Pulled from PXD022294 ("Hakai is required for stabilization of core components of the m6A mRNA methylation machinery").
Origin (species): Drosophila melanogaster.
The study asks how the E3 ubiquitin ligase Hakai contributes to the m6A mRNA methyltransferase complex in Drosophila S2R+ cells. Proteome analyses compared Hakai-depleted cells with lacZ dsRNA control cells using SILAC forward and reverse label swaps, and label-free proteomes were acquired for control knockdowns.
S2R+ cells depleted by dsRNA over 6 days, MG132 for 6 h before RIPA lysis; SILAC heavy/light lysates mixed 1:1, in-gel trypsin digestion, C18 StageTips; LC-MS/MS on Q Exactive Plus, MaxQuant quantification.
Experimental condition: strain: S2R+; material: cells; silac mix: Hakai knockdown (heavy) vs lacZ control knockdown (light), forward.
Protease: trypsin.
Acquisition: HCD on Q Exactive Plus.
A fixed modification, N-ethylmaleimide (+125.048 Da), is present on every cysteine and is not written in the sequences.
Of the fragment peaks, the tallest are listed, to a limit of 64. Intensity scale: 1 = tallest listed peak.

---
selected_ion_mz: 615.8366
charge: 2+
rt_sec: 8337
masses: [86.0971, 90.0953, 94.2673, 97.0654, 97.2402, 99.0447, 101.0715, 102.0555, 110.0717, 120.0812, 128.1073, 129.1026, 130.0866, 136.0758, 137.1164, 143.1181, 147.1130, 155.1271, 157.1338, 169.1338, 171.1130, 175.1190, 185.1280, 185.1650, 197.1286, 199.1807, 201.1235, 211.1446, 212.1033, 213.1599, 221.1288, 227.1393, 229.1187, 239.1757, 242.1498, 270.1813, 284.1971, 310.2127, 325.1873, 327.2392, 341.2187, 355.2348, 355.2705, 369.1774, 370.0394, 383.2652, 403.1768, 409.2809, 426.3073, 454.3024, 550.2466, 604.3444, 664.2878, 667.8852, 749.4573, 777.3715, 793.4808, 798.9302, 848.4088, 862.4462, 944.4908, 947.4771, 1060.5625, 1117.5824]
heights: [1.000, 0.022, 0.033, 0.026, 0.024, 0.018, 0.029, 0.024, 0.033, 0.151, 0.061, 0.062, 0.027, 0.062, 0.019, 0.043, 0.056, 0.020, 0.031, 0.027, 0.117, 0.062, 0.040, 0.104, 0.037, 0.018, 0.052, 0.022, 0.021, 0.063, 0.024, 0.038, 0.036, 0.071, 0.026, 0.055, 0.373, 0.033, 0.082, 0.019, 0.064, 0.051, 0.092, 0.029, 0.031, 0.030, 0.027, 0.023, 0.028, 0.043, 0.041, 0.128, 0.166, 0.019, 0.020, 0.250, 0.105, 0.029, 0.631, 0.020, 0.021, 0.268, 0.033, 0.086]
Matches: {"LGLVALNFCR": "99%"}
Molecular formula: C56H91N15O14S; Calculated monoisotopic mass: 1229.6591 Da; Explained intensity: 72%; Order not shown by the fragments: none
Peak annotations:
m/z 86.10: immonium L/I
m/z 848.41: y6
m/z 284.20: b3
m/z 947.48: y7
m/z 777.37: y5
m/z 664.29: y4
m/z 120.08: immonium F
m/z 171.11: b2
m/z 185.17: LV-28 internal
m/z 355.27: a4
m/z 1117.58: y9
m/z 341.22: GLVA internal
m/z 213.16: LV internal
m/z 175.12: y1
m/z 270.18: GLV internal
m/z 454.30: b5
m/z 143.12: a2
m/z 550.25: y3
m/z 185.13: AL internal
m/z 1060.56: y8
m/z 157.13: AL-28 internal
m/z 383.27: b4
m/z 426.31: a5
m/z 403.18: y2